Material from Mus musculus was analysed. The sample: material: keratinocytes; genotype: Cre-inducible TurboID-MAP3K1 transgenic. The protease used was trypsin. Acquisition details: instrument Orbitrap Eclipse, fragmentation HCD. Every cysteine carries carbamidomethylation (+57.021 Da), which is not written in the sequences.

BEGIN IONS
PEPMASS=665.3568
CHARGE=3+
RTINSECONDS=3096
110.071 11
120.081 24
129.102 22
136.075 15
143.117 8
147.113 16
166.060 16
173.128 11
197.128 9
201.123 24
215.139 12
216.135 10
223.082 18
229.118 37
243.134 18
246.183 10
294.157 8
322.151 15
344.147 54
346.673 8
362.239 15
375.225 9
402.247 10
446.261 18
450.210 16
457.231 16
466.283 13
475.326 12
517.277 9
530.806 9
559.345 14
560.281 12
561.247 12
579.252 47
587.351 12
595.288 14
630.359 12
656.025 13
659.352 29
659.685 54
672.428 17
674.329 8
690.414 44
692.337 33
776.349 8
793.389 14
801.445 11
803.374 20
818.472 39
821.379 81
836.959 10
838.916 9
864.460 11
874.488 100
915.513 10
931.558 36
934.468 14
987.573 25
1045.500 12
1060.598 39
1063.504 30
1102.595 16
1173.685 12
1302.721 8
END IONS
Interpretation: (fo)-HGVQELEIELQSQLSKK 0.80
Matched peaks:
110.071	Imm-H
129.102	y1-H2O
147.113	y1
166.060	b1
173.128	LS-CO internal
201.123	LS internal
215.139	EL-CO internal
216.135	SK internal
223.082	b2
243.134	EL internal
294.157	a3
322.151	b3
346.673	b6++
362.239	y3
450.210	b4
466.283	y8++
475.326	y4
530.806	y9++
561.247	b5-H2O
579.252	b5
587.351	y10++
659.352	precursor-H2O+++
659.685	precursor-NH3+++
674.329	b6-H2O
690.414	y6
692.337	b6
793.389	a7
801.445	y7-NH3
803.374	b7-H2O
818.472	y7
821.379	b7
836.959	y14++
931.558	y8
934.468	b8
1045.500	b9-H2O
1060.598	y9
1063.504	b9
1173.685	y10
1302.721	y11